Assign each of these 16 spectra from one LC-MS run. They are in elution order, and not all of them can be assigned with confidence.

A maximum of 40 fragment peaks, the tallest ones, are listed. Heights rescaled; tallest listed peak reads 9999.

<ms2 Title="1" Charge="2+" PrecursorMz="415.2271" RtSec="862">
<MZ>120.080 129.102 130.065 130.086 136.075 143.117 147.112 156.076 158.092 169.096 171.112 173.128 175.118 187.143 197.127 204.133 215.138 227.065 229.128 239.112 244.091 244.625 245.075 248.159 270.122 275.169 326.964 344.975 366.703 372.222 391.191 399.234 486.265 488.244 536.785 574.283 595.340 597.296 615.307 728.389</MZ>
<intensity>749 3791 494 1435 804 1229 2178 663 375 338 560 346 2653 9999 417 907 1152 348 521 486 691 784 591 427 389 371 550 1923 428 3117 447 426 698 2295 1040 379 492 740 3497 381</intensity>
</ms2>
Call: TIENPAGK [strong]
Molecular formula: C35H60N10O13 | Share of listed intensity explained: 61%
Peak identities: 187.143: a2, 129.102: y1-H2O, 615.307: y6, 372.222: y4, 147.112: y1, 130.086: y1-NH3, 215.138: b2, 204.133: y2, 597.296: y6-H2O, 486.265: y5, 244.091: internal EN, 197.127: b2-H2O, 728.389: y7, 275.169: y3, 169.096: internal PA

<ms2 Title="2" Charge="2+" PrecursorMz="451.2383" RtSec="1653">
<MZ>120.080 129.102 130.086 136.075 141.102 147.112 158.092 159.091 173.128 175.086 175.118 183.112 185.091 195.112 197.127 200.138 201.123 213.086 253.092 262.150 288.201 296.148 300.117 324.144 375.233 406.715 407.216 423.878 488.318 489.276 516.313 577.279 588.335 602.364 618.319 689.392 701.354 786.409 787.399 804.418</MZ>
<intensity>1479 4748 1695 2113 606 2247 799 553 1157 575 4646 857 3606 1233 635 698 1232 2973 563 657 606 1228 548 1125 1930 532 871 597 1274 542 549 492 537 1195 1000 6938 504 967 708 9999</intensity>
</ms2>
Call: PDSNLSIR [very strong]
Molecular formula: C37H64N12O14 | Share of listed intensity explained: 59%
Peak identities: 804.418: y7, 689.392: y6, 175.118: y1, 185.091: a2, 213.086: b2, 375.233: y3, 488.318: y4, 201.123: internal LS, 602.364: y5, 173.128: internal LS-CO, 786.409: y7-H2O, 183.112: internal LS-H2O, 158.092: y1-NH3, 288.201: y2, 300.117: b3

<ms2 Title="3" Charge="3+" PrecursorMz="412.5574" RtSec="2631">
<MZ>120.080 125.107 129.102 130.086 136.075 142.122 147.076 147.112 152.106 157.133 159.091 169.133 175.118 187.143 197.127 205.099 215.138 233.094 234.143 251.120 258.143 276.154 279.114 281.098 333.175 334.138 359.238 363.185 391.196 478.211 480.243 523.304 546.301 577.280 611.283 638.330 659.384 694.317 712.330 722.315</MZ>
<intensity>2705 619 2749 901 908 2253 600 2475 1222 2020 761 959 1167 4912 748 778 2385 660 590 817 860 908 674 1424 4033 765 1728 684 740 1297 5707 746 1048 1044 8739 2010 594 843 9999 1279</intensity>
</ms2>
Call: KGVGFGLVDSEK [very strong]
Molecular formula: C55H90N14O18 | Share of listed intensity explained: 20%
Peak identities: 129.102: y1-H2O, 120.080: immonium F, 147.112: y1, 478.211: y4, 546.301: b6, 577.280: y5, 276.154: y2, 130.086: y1-NH3, 258.143: y2-H2O, 363.185: y3, 659.384: b7

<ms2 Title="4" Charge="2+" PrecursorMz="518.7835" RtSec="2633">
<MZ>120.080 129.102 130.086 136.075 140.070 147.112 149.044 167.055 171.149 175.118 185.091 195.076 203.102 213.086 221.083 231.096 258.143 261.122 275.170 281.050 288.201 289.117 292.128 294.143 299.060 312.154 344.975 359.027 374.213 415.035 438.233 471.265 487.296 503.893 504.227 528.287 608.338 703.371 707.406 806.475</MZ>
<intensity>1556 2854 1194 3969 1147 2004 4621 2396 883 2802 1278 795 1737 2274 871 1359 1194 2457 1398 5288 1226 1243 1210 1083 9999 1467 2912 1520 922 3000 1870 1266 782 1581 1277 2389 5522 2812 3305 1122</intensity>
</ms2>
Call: ETVVGLYQK [very strong]
Molecular formula: C47H77N11O15 | Share of listed intensity explained: 35%
Peak identities: 608.338: y5, 136.075: immonium Y, 707.406: y6, 129.102: y1-H2O, 213.086: b2-H2O, 147.112: y1, 438.233: y3, 203.102: a2, 312.154: b3-H2O, 275.170: y2, 231.096: b2, 130.086: y1-NH3, 258.143: y2-NH3, 806.475: y7

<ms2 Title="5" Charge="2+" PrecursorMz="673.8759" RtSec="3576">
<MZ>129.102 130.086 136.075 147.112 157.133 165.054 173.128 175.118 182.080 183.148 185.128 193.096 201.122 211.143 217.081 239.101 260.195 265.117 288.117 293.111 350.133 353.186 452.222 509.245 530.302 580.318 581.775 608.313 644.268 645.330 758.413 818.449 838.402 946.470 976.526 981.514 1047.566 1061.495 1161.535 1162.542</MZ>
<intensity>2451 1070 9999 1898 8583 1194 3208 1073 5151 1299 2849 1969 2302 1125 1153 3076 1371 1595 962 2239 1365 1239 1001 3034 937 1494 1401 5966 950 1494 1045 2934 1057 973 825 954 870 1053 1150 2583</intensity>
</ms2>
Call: TVVASEVVTNSLK [strong]
Molecular formula: C58H103N15O21 | Share of listed intensity explained: 16%
Peak identities: 173.128: a2, 129.102: y1-H2O, 201.122: b2, 147.112: y1, 260.195: y2, 130.086: y1-NH3, 1047.566: y10, 976.526: y9

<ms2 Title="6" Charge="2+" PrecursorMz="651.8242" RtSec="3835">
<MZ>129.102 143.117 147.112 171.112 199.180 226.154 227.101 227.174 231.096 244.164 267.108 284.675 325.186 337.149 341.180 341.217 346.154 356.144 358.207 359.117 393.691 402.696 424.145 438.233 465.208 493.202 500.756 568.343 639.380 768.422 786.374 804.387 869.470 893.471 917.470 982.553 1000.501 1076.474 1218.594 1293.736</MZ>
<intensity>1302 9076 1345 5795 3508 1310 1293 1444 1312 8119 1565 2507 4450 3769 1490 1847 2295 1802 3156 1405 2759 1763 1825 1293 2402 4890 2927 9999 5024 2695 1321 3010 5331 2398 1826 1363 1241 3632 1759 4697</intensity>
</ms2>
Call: no reliable match

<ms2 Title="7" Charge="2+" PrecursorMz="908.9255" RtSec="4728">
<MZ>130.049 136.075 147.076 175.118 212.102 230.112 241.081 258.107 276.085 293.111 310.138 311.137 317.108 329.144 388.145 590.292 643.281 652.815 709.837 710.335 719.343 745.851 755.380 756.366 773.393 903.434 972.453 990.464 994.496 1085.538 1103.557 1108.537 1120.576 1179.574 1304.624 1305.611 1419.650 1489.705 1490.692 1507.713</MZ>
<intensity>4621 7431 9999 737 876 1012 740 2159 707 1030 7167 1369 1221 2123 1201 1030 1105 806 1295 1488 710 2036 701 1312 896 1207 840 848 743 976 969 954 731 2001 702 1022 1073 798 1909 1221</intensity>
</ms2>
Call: QEAPPHIFSISDNAYQ [strong]
Molecular formula: C81H117N21O27 | Share of listed intensity explained: 86%
Peak identities: 147.076: y1, 136.075: immonium Y, 310.138: y2, 130.049: y1-NH3, 258.107: b2, 329.144: b3, 745.851: b14-NH3^2, 1490.692: b14-NH3, 710.335: b13-NH3^2, 311.137: b3-H2O, 756.366: b7-NH3, 709.837: b13-H2O^2, 317.108: internal SDN, 1507.713: b14, 903.434: b8-NH3, 388.145: internal SDNA, 643.281: b6-NH3, 1419.650: b13-NH3, 293.111: y2-NH3, 1305.611: b12-NH3, 230.112: a2, 1103.557: b10-NH3, 773.393: b7, 990.464: b9-NH3, 652.815: b12-H2O^2, 1489.705: b14-H2O, 241.081: b2-NH3, 1120.576: b10, 1304.624: b12-H2O, 755.380: b7-H2O

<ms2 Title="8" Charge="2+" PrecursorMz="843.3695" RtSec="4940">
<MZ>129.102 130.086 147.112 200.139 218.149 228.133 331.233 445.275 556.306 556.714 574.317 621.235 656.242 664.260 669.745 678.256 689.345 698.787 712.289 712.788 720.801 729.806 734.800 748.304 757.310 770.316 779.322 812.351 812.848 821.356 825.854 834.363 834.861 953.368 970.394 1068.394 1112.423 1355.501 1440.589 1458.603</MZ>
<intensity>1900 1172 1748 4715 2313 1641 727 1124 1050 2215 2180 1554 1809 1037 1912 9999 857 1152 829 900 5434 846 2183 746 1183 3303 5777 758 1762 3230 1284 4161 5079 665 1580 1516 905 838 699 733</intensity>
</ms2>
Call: NLTEEMAGLDENIAK and a calcium ion in place of two protons (+37.947 Da), position not fixed by the fragments [strong]
Peak identities: 720.801: y13-H2O^2, 834.861: prec-NH3^2, 200.139: a2, 834.363: prec-H2O^2, 218.149: y2, 574.317: y5, 129.102: y1-H2O, 147.112: y1, 228.133: b2, 130.086: y1-NH3, 445.275: y4, 556.306: y5-H2O, 1112.423: b10, 689.345: y6, 729.806: y13^2, 1355.501: b12, 1458.603: y13, 331.233: y3, 1440.589: y13-H2O

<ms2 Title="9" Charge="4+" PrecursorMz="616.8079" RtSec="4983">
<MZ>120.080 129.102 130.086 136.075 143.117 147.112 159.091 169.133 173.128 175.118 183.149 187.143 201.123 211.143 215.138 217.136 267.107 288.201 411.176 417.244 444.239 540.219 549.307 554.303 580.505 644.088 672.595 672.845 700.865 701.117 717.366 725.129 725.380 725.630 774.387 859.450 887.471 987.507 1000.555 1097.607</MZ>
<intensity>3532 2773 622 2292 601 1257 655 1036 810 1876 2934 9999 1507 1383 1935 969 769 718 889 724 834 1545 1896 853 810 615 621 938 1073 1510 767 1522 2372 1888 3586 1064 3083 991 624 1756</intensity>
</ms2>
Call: TISWHEPLSDGGSPILGYHIER [strong]
Molecular formula: C111H166N30O34 | Share of listed intensity explained: 62%
Peak identities: 187.143: a2, 774.387: y6, 887.471: y7, 183.149: internal PL-CO, 136.075: immonium Y, 215.138: b2, 549.307: y9^2, 175.118: y1, 1097.607: y9, 540.219: internal SWHE, 201.123: internal IS, 211.143: internal PL, 411.176: internal SWH, 554.303: y4, 444.239: y7^2, 173.128: internal IS-CO, 267.107: internal HE, 717.366: y5, 417.244: y3, 159.091: immonium W, 1000.555: y8

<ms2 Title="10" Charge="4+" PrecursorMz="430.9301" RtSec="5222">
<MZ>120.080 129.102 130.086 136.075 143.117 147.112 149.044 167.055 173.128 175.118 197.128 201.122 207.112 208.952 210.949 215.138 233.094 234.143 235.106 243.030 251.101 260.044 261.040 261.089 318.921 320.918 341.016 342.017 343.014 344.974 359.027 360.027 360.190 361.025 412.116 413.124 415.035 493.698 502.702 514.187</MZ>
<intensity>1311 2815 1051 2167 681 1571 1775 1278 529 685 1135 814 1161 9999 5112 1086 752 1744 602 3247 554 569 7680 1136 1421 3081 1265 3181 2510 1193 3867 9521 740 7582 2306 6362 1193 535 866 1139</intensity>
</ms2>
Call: MEIDDLASNMETVSK plus a calcium ion in place of two protons (+37.947 Da), site not determined [very weak]
Peak identities: 129.102: y1-H2O, 234.143: y2, 147.112: y1, 261.089: b2, 130.086: y1-NH3, 502.702: y9^2, 233.094: a2, 493.698: y9-H2O^2

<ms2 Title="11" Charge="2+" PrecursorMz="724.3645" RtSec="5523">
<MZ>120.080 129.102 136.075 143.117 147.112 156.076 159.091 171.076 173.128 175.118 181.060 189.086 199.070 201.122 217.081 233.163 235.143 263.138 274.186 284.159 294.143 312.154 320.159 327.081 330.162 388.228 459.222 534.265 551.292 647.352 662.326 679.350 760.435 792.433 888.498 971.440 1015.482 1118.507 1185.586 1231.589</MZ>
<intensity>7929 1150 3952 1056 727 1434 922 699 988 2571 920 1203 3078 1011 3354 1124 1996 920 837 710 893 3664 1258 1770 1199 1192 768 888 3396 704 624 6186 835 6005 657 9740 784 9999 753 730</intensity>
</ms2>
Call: VYGIENQDFLLH [weak]
Peak identities: 120.080: immonium F, 136.075: immonium Y, 235.143: a2, 156.076: y1, 320.159: b3, 263.138: b2, 1015.482: y8, 1185.586: y10

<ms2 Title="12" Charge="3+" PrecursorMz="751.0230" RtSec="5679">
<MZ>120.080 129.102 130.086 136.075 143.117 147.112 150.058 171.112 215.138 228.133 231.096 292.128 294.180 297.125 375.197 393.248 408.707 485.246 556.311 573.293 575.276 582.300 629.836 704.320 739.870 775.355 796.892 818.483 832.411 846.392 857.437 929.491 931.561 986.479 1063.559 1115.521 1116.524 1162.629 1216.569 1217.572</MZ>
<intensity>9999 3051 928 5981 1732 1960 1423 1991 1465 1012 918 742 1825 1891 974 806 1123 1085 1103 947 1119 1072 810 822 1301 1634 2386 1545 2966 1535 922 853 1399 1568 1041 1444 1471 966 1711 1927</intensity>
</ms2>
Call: RQEAPPHIFSISDNAYQFM [very strong]
Molecular formula: C101H147N27O30S | Share of listed intensity explained: 47%
Peak identities: 120.080: immonium F, 136.075: immonium Y, 832.411: b15^2, 796.892: b14^2, 297.125: y2, 150.058: y1, 739.870: b13^2, 408.707: b7^2, 485.246: b4, 582.300: b5, 573.293: b10-H2O^2, 929.491: b8, 629.836: b11-H2O^2, 292.128: internal YQ

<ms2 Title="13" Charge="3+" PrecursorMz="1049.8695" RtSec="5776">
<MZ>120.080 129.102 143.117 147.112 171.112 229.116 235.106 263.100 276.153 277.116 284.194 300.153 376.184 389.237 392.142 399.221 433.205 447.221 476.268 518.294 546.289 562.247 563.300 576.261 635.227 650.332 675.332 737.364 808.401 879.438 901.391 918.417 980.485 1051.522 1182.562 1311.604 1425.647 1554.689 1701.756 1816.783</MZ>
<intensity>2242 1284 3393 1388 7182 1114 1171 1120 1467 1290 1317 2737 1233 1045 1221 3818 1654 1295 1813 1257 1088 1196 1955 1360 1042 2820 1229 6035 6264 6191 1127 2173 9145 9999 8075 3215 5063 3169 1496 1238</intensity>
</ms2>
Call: unknown

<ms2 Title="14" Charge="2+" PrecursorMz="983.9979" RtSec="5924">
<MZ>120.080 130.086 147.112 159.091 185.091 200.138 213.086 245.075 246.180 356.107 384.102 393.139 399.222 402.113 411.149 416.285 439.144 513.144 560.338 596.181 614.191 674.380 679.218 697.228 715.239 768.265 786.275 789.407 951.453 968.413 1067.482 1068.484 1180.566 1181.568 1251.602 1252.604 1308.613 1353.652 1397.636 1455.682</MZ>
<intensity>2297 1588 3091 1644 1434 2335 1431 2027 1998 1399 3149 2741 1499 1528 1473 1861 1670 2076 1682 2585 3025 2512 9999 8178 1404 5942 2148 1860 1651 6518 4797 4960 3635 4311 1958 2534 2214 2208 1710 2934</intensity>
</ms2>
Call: ILDGIFSGNVEQVQEYR [moderate]
Peak identities: 1455.682: y12, 120.080: immonium F, 1308.613: y11, 951.453: y7, 399.222: b4

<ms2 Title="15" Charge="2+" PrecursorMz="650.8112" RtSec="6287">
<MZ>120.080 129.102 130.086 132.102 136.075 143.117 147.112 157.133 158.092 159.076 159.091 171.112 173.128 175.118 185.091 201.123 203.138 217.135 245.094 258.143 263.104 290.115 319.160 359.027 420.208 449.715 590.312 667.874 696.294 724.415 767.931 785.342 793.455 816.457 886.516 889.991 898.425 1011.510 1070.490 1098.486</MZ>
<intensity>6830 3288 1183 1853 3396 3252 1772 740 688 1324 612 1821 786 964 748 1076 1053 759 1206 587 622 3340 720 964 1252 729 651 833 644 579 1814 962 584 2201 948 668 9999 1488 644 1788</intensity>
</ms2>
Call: TGMLPANYVEAI + a sodium ion in place of a proton (+21.982 Da) (site open) [weak]
Peak identities: 898.425: y8, 136.075: immonium Y, 290.115: b3, 132.102: y1, 1098.486: b10, 1011.510: y9, 159.076: b2, 203.138: y2, 1070.490: a10, 696.294: internal PANYVE[Cation:Na]

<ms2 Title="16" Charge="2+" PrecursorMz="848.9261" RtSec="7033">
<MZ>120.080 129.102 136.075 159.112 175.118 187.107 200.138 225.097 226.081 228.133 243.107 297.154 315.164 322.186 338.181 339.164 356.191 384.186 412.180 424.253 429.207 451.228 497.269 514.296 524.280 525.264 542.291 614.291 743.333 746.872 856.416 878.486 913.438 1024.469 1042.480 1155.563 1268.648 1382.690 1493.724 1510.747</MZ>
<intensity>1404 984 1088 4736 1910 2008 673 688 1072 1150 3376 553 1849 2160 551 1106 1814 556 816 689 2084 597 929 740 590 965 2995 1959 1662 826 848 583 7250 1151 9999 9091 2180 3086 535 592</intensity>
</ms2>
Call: SVQNLIEGLEYEFR [very strong]
Molecular formula: C76H117N19O25 | Share of listed intensity explained: 91%
Peak identities: 1042.480: y8, 1155.563: y9, 913.438: y7, 159.112: a2, 243.107: internal QN, 1382.690: y11, 542.291: b5, 1268.648: y10, 322.186: y2, 429.207: b4, 187.107: b2, 614.291: y4, 175.118: y1, 315.164: b3, 356.191: internal QNL, 743.333: y5, 120.080: immonium F, 1024.469: y8-H2O, 228.133: internal VQ, 136.075: immonium Y, 525.264: b5-NH3, 856.416: y6, 746.872: y12-H2O^2, 412.180: b4-NH3, 514.296: a5, 200.138: internal VQ-CO, 451.228: y3, 1510.747: y12, 524.280: b5-H2O, 297.154: b3-H2O, 1493.724: y12-NH3

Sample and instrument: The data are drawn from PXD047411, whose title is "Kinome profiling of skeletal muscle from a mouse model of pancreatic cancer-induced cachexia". Sample organism: Mus musculus. Conditions of this sample: strain: C57BL/6J; material: quadriceps muscle; extract: multiplexed kinase inhibitor bead enrichment. The enzyme used for digestion was trypsin. Acquisition details: instrument Q Exactive HF, fragmentation HCD.